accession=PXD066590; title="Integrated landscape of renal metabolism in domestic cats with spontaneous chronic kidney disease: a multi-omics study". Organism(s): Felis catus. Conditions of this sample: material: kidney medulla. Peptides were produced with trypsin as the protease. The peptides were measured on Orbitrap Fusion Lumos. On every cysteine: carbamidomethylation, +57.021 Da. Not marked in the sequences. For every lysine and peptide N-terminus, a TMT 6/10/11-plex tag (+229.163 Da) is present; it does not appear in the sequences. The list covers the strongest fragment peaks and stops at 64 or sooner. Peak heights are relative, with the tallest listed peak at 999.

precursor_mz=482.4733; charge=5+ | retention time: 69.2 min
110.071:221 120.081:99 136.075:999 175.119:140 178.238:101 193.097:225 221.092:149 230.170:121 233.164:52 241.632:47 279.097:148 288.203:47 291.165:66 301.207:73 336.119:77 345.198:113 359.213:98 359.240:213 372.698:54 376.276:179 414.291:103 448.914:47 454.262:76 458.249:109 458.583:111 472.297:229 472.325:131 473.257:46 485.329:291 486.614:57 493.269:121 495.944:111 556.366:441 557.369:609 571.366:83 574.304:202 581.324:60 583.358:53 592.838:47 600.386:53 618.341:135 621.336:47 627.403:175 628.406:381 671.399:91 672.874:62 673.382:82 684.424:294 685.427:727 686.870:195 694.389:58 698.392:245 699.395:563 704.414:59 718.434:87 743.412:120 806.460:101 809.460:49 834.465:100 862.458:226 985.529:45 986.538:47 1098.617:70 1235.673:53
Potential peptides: {"DHVYLQLHHLPPEQLAIR": "almost certain"}
Chemical formula: C108[13C]4H175N30[15N]O28; Explained intensity: 35%; Backbone bonds with an ion: 14 of 17; Protein: Succinate dehydrogenase [ubiquinone] flavoprotein subunit, mitochondrial (SDHA, A0ABI7VTC6); Taxon: Felis catus; Observed mass: 2407.330 Da; Stretches of unproven order: L5-Q6, P11-E13
Labelled peaks: y(1) = 175.119 | y(2) = 288.203 | y(3) = 359.240 | y(4) = 472.325 | y(5) = 600.386 | b(1) = 345.198 | b(2)++ = 241.632 | b(3) = 581.324 | b(3)++ = 291.165 | b(4)++ = 372.698 | b(6) = 985.529 | b(6)++ = 493.269 | b(7) = 1098.617 | b(8) = 1235.673 | b(8)++ = 618.341 | b(9)++ = 686.870 | b(9)+++ = 458.249 | b(10)++ = 743.412 | b(10)+++ = 495.944 | y(5)-NH3 = 583.358 | y(7)-NH3 = 809.460 | a(2) = 454.262 | immonium H = 110.071 | immonium Y = 136.075 | whole tag = 230.170 | b(9)+++ M+1 = 458.583 | b(6) M+1 = 986.538